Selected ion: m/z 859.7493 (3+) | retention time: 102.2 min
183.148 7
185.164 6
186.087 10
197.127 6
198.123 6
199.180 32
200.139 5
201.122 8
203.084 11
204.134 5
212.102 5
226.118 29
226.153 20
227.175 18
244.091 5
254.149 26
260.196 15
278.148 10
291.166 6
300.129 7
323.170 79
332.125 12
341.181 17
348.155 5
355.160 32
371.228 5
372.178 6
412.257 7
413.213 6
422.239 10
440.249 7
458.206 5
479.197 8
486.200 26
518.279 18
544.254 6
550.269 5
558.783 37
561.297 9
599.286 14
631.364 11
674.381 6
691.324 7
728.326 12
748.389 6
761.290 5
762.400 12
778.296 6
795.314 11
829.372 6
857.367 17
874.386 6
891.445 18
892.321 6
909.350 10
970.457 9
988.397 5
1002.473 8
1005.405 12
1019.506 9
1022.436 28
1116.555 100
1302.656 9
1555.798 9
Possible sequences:
1. MAEFMNANIPGVSVPQEMIEELK (firm, 99%)
PTMs: none | Formula: C112H181N27O36S3 | Error: -2.5 ppm | Intensity explained: 63% | Cleavages seen: 14 of 22 | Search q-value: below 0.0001 | Precursor neutral mass: 2576.226 Da | Residues the ladder does not order: M1-A2, M5-A7, P10-V12, S13-V14, L22-K23
Identified fragments: 186.09 -> internal NA, 197.13 -> internal VP, 198.12 -> internal PQ-CO, 203.08 -> b2, 226.12 -> internal PQ, 254.15 -> internal PGV, 260.20 -> y2, 300.13 -> internal NAN, 332.13 -> b3, 341.18 -> internal PGVS, 348.16 -> internal AEF, 355.16 -> internal PQE, 371.23 -> y3-H2O, 413.21 -> internal NANI, 440.25 -> internal PGVSV, 479.20 -> b4, 486.20 -> internal PQEM, 518.28 -> y4, 550.27 -> y9-NH3(2+), 558.78 -> y9(2+), 599.29 -> internal PQEMI, 631.36 -> y5, 728.33 -> internal PQEMIE, 762.40 -> y6, 795.31 -> b7, 891.45 -> y7, 892.32 -> b8-NH3, 909.35 -> b8, 1002.47 -> y8-NH3, 1005.41 -> b9-NH3, 1019.51 -> y8, 1022.44 -> b9, 1116.56 -> y9, 1302.66 -> y11, 1555.80 -> y14

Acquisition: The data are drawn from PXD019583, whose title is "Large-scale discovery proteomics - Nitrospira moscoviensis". Sample species: Nitrospira moscoviensis. Sample details: run type: fraction series; strain: M-1; genome: NZ_CP011801.1; material: cells; medium: NOB mineral salts medium with nitrite; setting: membrane bioreactor, steady state; extract: soluble protein fraction, high pH reversed-phase fractionated; fraction: high pH fraction 8. Digestion enzyme: trypsin. Which instrument? Q Exactive.